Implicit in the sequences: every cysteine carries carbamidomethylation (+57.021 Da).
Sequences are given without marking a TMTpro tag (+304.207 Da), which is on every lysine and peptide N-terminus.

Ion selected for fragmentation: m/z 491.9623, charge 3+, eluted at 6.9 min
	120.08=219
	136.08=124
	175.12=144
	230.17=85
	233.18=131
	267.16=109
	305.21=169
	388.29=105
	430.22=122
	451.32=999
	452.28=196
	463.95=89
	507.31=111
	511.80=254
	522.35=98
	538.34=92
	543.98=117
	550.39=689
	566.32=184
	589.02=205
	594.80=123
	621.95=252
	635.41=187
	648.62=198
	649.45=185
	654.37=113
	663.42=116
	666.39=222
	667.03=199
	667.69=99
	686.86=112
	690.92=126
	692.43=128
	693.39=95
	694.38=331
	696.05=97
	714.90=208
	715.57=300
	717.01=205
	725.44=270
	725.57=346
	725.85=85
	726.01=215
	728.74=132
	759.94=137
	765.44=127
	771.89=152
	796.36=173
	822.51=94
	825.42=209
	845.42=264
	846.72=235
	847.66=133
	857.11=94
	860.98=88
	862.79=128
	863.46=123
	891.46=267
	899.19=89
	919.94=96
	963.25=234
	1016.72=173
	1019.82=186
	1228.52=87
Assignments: y1 +K at 451.32; y2 +V at 550.39; y3 +V at 649.45; y6++ +NQM at 511.80; b1 +F at 452.28; b2 +N at 566.32; b3 +Q at 694.38; b4 +M at 825.42; F immonium at 120.08; cleaved tag at 305.21
Call: FNQMVVK
P(correct): 0.99
Next best: n/a
Molecular formula: C55[13C]14H114N12[15N]4O16S
Mass error: -1.3 ppm
Share of listed intensity explained: 29%
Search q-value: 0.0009
From protein: Rho-associated protein kinase 1 (ROCK1, Q13464)
Species: Homo sapiens
Precursor neutral mass: 1472.865 Da
Stretches of unproven order: none

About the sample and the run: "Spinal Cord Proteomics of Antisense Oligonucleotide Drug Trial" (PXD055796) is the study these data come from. Sampled organism(s): Homo sapiens. Experimental condition: run type: fraction series; material: spinal cord tissue; extract: high-pH reversed-phase peptide fraction; fraction: 25. The digesting enzyme was trypsin. Note that the data were acquired on Orbitrap Astral with HCD fragmentation.